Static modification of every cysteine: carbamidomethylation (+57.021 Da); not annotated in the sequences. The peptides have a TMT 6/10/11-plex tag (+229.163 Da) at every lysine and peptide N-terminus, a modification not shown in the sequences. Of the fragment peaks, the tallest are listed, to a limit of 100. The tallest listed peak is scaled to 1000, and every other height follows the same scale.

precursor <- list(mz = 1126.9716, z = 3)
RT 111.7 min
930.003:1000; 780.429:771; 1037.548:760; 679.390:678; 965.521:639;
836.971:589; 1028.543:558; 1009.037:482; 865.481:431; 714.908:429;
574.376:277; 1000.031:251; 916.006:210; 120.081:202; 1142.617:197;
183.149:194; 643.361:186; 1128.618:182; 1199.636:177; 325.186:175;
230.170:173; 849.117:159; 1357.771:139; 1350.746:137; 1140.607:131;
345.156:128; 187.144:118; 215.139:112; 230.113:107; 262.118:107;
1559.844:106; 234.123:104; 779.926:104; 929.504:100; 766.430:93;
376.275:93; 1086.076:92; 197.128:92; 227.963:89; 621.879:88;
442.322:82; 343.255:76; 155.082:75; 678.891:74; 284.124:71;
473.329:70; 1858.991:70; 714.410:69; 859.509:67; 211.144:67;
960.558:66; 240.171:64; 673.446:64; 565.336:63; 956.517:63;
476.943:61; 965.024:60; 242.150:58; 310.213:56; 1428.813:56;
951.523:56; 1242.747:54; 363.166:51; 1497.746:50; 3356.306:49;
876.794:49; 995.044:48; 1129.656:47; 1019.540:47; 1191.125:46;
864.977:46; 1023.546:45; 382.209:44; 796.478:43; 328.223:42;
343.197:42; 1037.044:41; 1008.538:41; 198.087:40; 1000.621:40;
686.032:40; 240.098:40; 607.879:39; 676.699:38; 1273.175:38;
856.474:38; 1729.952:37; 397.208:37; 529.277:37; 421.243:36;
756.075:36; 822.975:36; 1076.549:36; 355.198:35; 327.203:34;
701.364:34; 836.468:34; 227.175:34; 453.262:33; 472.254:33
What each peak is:
y1 +K: 376.275
y3 +PT: 574.376
y4 +V: 673.446
y6 +GE: 859.509
y7 +T: 960.558
b2 +VL: 442.322
b6: 796.478
b10: 1140.607
b12 +PL: 1350.746
y4-H2O 2+: 328.223
F immonium: 120.081
whole tag: 230.170
Rank 1: VLPAADGGTEPLPEGLFWLLLTGEVPTK (90%)
Modified residues: only the fixed ones
Chemical formula: C153[13C]8H254N32[15N]2O44
Calculated monoisotopic mass: 3377.8892 Da
Mass error: +1.1 ppm
Matched intensity: 10%
Backbone bonds with an ion: 9 of 27

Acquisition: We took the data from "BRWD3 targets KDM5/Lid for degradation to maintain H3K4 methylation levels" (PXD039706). Organism: Drosophila melanogaster. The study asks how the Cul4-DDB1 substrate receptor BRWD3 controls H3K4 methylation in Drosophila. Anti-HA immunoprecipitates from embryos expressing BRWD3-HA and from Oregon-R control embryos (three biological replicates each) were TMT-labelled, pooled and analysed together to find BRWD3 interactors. Conditions of this sample: material: embryos; time: 18-24 h after egg laying; extract: anti-HA immunoprecipitation; mixed conditions: BRWD3-HA IP and Oregon-R control IP, 3 replicates each. Proteolytic enzyme: trypsin. The spectra come from Orbitrap Fusion, and fragmentation was by HCD.